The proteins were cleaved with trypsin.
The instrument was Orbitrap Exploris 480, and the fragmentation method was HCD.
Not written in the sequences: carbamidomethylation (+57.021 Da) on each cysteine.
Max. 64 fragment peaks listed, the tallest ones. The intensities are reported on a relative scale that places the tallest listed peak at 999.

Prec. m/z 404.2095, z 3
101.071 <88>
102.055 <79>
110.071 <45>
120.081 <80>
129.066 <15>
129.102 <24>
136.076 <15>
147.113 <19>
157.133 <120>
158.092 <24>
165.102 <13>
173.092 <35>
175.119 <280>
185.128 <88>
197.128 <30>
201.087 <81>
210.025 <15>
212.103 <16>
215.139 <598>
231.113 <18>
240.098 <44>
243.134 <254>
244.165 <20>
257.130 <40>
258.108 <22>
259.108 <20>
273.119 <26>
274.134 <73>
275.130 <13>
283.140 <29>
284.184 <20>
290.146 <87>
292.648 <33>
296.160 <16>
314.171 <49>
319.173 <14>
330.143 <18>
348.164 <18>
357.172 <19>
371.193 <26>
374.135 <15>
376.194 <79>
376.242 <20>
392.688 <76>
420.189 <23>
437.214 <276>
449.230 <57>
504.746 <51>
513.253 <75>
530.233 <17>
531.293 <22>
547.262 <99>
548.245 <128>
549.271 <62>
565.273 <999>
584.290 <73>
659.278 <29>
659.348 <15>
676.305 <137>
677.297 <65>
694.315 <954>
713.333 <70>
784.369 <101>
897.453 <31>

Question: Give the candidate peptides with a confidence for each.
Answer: IAELAEAHGSGR
Confidence: 99%

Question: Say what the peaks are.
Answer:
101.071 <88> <n/a>
102.055 <79> <immonium E>
110.071 <45> <immonium H>
120.081 <80> <n/a>
129.066 <15> <n/a>
129.102 <24> <n/a>
136.076 <15> <n/a>
147.113 <19> <n/a>
157.133 <120> <a2>
158.092 <24> <y1-NH3>
165.102 <13> <n/a>
173.092 <35> <n/a>
175.119 <280> <y1>
185.128 <88> <b2>
197.128 <30> <n/a>
201.087 <81> <n/a>
210.025 <15> <n/a>
212.103 <16> <n/a>
215.139 <598> <n/a>
231.113 <18> <n/a>
240.098 <44> <n/a>
243.134 <254> <n/a>
244.165 <20> <n/a>
257.130 <40> <y5^2>
258.108 <22> <n/a>
259.108 <20> <n/a>
273.119 <26> <n/a>
274.134 <73> <n/a>
275.130 <13> <n/a>
283.140 <29> <n/a>
284.184 <20> <n/a>
290.146 <87> <n/a>
292.648 <33> <y6^2>
296.160 <16> <b3-H2O>
314.171 <49> <b3>
319.173 <14> <y3>
330.143 <18> <n/a>
348.164 <18> <y7-H2O^2>
357.172 <19> <y7^2>
371.193 <26> <n/a>
374.135 <15> <n/a>
376.194 <79> <y4>
376.242 <20> <n/a>
392.688 <76> <y8^2>
420.189 <23> <n/a>
437.214 <276> <n/a>
449.230 <57> <y9^2>
504.746 <51> <y10-H2O^2>
513.253 <75> <y5>
530.233 <17> <n/a>
531.293 <22> <n/a>
547.262 <99> <n/a>
548.245 <128> <n/a>
549.271 <62> <y11^2>
565.273 <999> <n/a>
584.290 <73> <y6>
659.278 <29> <n/a>
659.348 <15> <n/a>
676.305 <137> <n/a>
677.297 <65> <n/a>
694.315 <954> <n/a>
713.333 <70> <y7>
784.369 <101> <y8>
897.453 <31> <y9>

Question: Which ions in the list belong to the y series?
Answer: y1, y3, y4, y5, y6, y7, y8, y9 and y11.

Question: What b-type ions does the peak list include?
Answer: b2 and b3.

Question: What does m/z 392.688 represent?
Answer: The peak at m/z 392.688 belongs to y8^2, i.e. the last 8 residues (AEAHGSGR), charge 2+.

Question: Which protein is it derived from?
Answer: assimilatory sulfite reductase (ferredoxin) (C0Q91_04510, D6AWK8, Streptomyces albidoflavus), residues 375 to 386.